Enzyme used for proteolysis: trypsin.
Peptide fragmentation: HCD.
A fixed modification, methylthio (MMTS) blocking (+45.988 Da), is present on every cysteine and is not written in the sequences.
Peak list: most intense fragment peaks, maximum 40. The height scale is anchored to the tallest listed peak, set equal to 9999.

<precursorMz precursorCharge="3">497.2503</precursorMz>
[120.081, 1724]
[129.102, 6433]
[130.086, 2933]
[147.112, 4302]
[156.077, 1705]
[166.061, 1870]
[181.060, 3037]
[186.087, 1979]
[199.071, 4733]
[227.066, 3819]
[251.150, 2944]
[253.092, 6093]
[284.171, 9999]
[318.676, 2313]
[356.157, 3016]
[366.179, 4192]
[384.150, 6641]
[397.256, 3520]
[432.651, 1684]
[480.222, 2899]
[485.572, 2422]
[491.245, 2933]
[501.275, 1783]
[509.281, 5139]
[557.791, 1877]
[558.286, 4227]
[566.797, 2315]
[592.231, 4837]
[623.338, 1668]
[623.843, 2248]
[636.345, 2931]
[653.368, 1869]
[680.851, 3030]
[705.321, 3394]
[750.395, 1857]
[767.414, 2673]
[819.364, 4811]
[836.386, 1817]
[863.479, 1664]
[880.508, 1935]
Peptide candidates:
  EDLDHLNQQIHK (confidence 99%)
Formula: C63H100N20O22
Mass error: -2.0 ppm
Share of listed intensity explained: 74%
Backbone bonds with an ion: 9 of 11
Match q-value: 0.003
Measured neutral mass: 1488.729 Da
Specificity: one end was not made by the enzyme
Residues the ladder does not order: H5-L6
Fragment matches:
129.102	y1-18
130.086	y1-17
147.112	y1
227.066	b2-18
251.150	internal-HL
253.092	internal-DH
284.171	y2
318.676	y5-17^2
366.179	internal-LDH
397.256	y3
480.222	internal-DHLN
491.245	prec-18^3
509.281	y8^2
557.791	y9-18^2
558.286	y9-17^2
566.797	y9^2
592.231	b5-18
623.338	y10^2
623.843	y10^2 M+1
636.345	y5-17
653.368	y5
680.851	y11^2
705.321	b6-18
750.395	y6-17
767.414	y6
819.364	b7-18
863.479	y7-17